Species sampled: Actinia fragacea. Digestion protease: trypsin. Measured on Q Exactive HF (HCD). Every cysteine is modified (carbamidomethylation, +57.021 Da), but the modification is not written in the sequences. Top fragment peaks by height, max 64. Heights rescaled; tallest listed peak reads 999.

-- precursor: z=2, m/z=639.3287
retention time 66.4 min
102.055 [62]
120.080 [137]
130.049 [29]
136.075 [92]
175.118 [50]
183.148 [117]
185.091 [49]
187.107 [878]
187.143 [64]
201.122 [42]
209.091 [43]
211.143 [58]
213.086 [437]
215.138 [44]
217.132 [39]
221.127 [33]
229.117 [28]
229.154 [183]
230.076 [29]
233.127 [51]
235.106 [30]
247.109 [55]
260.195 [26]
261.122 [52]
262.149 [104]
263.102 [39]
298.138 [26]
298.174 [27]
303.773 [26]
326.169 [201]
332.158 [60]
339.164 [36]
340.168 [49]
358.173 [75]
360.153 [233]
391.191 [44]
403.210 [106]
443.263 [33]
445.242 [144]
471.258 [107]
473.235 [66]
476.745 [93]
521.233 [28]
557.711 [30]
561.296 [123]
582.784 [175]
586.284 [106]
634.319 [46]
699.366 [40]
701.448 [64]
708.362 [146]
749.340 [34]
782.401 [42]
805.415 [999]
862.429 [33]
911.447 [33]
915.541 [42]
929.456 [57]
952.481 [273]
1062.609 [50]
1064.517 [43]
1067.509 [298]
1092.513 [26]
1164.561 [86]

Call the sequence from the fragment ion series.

Taking the precursor at m/z 639.3287 with its charge of 2+, we get a neutral mass of 1276.643 Da.

Reading the y ions from the C-terminus, with water plus a proton (19.018) as the start:
y1 175.118: +156.100 = R
y2 262.149: +87.031 = S
y3 391.191: +129.042 = E
y5 561.296: +170.105 = a gap that fits A + V, or G + L/I (order open)
y6 708.362: +147.066 = F
y7 805.415: +97.053 = P
y8 952.481: +147.066 = F
y9 1067.509: +115.028 = D
y10 1164.561: +97.052 = P
Remainder from the last y ion to MH+: 113.09 = L/I

b ladder from the N-terminus, baseline proton = 1.007:
b2 211.143: +210.136 = a gap that fits L/I + P (order open)
b3 326.169: +115.026 = D
b4 473.235: +147.066 = F

That gives LPDFPF(170.105 Da)ESR; these steps do not settle the rest. Each L may be isoleucine.

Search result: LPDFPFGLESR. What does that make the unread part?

- GL: calculated 170.106, observed 170.105
The peptide's calculated mass is 1276.645 Da.

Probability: 99%
Assigned peaks:
| m/z | ion |
|---|---|
| 102.055 | imm. E |
| 120.080 | imm. F |
| 175.118 | y1 |
| 183.148 | a2 |
| 185.091 | int(PD-CO) |
| 211.143 | b2 |
| 213.086 | int(PD) |
| 235.106 | int(DF-CO) |
| 262.149 | y2 |
| 263.102 | int(DF) |
| 298.174 | a3 |
| 326.169 | b3 |
| 360.153 | int(PDF) |
| 391.191 | y3 |
| 403.210 | y7²⁺ |
| 445.242 | a4 |
| 473.235 | b4 |
| 476.745 | y8²⁺ |
| 561.296 | y5 |
| 582.784 | y10²⁺ |
| 708.362 | y6 |
| 805.415 | y7 |
| 952.481 | y8 |
| 1067.509 | y9 |
| 1164.561 | y10 |